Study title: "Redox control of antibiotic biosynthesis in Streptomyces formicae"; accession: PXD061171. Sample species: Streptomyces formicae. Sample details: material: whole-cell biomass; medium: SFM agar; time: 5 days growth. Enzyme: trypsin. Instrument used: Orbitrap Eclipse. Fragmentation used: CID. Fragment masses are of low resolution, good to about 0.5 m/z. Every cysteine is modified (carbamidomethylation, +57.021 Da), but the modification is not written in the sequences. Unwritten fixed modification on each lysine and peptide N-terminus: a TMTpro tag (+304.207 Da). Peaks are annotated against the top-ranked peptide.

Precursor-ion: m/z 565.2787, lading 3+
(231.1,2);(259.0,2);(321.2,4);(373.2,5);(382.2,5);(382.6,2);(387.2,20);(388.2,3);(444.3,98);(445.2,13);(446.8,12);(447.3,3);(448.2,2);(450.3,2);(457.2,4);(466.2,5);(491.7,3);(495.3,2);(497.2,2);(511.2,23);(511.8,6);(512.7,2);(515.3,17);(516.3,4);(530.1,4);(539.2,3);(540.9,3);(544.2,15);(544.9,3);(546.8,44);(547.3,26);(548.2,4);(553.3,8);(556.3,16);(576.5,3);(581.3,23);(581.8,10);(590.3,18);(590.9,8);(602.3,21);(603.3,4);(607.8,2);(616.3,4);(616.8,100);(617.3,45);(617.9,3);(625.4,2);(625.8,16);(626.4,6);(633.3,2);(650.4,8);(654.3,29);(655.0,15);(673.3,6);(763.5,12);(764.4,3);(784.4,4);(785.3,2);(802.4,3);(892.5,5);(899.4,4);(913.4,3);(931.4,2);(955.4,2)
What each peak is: 387.2: y3 | 388.2: y3 iso1 | 444.3: y4 | 445.2: y4 iso1 | 446.8: b5^2+ | 466.2: y9^2+ | 511.2: b6^2+ | 515.3: y5 | 516.3: y5 iso1 | 546.8: b7^2+ | 581.3: b8-H2O^2+ | 590.3: b8^2+ | 602.3: y6 | 603.3: y6 iso1 | 616.8: b9-H2O^2+ | 625.8: b9^2+ | 650.4: b3 | 654.3: b10^2+ | 673.3: y7 | 763.5: b4 | 764.4: b4 iso1 | 784.4: y8-H2O | 785.3: y8-H2O iso1 | 802.4: y8 | 892.5: b5 | 913.4: y9-H2O | 931.4: y9
Putative peptide: EDTIEEASAGPDR
Estimated probability: 99%
Could also be: nothing close
PTMs: only the fixed ones | Calculated monoisotopic mass: 1692.8127 Da | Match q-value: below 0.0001 | Protein: Cys-tRNA(Pro) deacylase YbaK (KY5_6389, A0A291QIQ3) | Position in protein: 42-54 | Organism: Streptomyces formicae | Observed mass: 1692.814 Da